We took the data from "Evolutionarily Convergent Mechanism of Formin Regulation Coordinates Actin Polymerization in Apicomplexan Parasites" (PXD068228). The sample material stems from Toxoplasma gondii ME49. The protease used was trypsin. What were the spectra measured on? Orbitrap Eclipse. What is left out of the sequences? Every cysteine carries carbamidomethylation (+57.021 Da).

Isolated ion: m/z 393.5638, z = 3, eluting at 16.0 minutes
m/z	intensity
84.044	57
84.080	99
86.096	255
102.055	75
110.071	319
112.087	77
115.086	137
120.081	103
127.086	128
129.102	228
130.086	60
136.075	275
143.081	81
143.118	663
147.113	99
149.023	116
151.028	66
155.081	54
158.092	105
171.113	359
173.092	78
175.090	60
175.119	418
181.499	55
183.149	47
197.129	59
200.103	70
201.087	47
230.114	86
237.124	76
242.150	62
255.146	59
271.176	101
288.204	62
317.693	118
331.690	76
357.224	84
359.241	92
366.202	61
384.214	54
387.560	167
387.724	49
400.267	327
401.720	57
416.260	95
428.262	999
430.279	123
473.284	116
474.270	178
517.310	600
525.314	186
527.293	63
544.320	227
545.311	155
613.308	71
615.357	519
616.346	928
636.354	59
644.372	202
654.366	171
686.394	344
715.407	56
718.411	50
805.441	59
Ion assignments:
mz,ion
428.262,b4
517.310,y5
175.119,y1
400.267,a4
110.071,Imm-H
86.096,Imm-L/I
525.314,b5
654.366,y6
387.560,prec-H2O^3+
127.086,b2-NH3^2+
430.279,y4
158.092,y1-NH3
271.176,y2-NH3
359.241,y3
230.114,internal-SAA
357.224,b3
112.087,Imm-R-NH3
331.690,b6^2+
288.204,y2
366.202,b7-H2O^2+
636.354,y6-H2O
401.720,b8-H2O^2+
Plausible peptides:
1. RLSAPHSAALR	confident
Calculated mass: 1177.6680 Da; Precursor mass error: +1.3 ppm; Intensity explained: 42%; Bond coverage: 8 of 10; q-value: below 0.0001; Measured neutral mass: 1177.670 Da